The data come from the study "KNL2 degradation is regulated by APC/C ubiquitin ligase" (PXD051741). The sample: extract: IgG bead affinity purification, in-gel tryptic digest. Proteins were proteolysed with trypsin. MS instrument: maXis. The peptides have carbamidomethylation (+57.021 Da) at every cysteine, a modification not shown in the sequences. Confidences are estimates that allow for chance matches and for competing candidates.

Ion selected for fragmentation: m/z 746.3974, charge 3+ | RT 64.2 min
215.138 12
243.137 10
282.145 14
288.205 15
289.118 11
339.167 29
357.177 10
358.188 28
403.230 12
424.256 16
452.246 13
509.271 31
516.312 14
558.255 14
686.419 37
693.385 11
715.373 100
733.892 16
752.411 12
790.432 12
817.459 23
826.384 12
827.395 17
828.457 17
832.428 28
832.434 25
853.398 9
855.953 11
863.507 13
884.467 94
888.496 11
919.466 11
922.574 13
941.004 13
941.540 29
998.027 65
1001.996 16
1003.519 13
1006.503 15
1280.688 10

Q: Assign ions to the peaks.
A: 288.205 y(2), 403.230 y(3), 715.373 y(6), 358.188 y(6)(2+), 828.457 y(7), 941.540 y(8), 733.892 y(13)(2+), 790.432 y(14)(2+), 855.953 y(15)(2+), 884.467 y(16)(2+), 941.004 y(17)(2+), 998.027 y(19)(2+), 243.137 b(2), 357.177 b(4), 282.145 b(3)-H2O, 339.167 b(4)-H2O, 452.246 b(5)-H2O, 509.271 b(6)-H2O, 215.138 a(2)

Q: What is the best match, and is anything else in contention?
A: EIGGLGMLSMGHILIPQSDLR (0.99)